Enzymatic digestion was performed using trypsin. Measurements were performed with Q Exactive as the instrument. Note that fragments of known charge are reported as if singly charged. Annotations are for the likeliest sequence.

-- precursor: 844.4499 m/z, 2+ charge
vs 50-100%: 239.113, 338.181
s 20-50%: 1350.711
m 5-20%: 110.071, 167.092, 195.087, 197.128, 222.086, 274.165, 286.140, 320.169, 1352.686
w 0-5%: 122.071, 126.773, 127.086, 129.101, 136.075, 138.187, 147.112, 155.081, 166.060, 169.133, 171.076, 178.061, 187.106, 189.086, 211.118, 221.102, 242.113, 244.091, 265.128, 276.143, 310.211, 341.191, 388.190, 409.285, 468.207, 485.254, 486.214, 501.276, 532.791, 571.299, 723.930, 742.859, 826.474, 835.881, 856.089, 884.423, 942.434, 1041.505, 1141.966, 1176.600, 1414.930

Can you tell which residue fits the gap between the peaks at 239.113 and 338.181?
Gap of 99.068 observed, consistent with residue mass 99.068 for valine (V).

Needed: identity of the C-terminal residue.
That is lysine (K).

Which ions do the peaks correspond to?
147.112 (y1 +K), 341.191 (y3 +GH), 571.299 (y5 +MV), 942.434 (y8 +NEQ), 1041.505 (y9 +V), 1350.711 (y12 +PVI), 239.113 (b2 +TH), 338.181 (b3 +V), 129.101 (y1-H2O), 221.102 (b2-H2O), 320.169 (b3-H2O), 211.118 (a2), 167.092 (internal-GH-CO), 169.133 (internal-VP-CO), 195.087 (internal-GH), 197.128 (internal-VP), 244.091 (internal-NE), 310.211 (internal-PVI), 110.071 (imm(H))

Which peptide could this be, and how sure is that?
THVPVIVNEQMVGHK - 99%